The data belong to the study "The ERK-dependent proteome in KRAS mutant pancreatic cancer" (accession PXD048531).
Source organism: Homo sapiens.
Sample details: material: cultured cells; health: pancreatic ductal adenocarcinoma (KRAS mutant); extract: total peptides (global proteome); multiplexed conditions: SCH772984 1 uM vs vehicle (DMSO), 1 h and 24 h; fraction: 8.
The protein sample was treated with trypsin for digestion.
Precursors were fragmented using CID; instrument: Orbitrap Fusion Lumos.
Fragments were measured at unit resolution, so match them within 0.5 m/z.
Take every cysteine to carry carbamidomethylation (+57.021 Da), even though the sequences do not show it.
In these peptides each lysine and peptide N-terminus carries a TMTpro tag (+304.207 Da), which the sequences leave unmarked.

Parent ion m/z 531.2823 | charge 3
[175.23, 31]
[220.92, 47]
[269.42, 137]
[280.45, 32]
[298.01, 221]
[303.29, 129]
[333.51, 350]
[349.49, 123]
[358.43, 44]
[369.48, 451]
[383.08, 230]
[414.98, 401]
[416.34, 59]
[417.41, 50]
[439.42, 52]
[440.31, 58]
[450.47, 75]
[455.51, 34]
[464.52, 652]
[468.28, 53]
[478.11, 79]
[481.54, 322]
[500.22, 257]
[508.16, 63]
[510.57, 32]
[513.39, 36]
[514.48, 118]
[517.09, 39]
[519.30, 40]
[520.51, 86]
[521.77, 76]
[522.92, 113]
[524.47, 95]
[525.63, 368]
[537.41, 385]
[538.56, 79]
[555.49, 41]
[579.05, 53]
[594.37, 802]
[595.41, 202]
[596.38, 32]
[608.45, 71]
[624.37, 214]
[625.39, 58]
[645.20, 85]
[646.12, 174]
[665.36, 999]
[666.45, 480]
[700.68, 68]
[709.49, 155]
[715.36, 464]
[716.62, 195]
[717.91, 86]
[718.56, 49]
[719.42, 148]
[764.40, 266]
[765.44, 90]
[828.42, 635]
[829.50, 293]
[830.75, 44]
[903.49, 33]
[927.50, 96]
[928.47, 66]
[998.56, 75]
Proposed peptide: YSCLVAGPHQR (0.99)
PTMs: only the fixed ones
Calculated mass: 1590.8261 Da
Precursor mass error: -0.7 ppm
Matched intensity: 66%
Bonds covered: 8 of 10
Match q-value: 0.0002
Protein match: DNA-directed RNA polymerase I subunit RPA43 (POLR1F, Q3B726)
Location: 45-55
Species: Homo sapiens
Residues whose order the peaks leave open: S2-C3, P8-H9
Annotated peaks: 175.23 [y1 +R] | 303.29 [y2 +Q] | 537.41 [y4 +PH] | 594.37 [y5 +G] | 298.01 [y5^2] | 665.36 [y6 +A] | 333.51 [y6^2] | 764.40 [y7 +V] | 383.08 [y7^2] | 439.42 [y8^2 +L] | 468.28 [b1 +Y] | 715.36 [b3 +SC] | 828.42 [b4 +L] | 927.50 [b5 +V] | 464.52 [b5^2] | 998.56 [b6 +A] | 500.22 [b6^2] | 645.20 [b9^2 +GPH] | 709.49 [b10^2 +Q] | 525.63 [parent-H2O^3] | 538.56 [y4 13C] | 595.41 [y5 13C] | 666.45 [y6 13C] | 765.44 [y7 13C] | 829.50 [b4 13C] | 928.47 [b5 13C]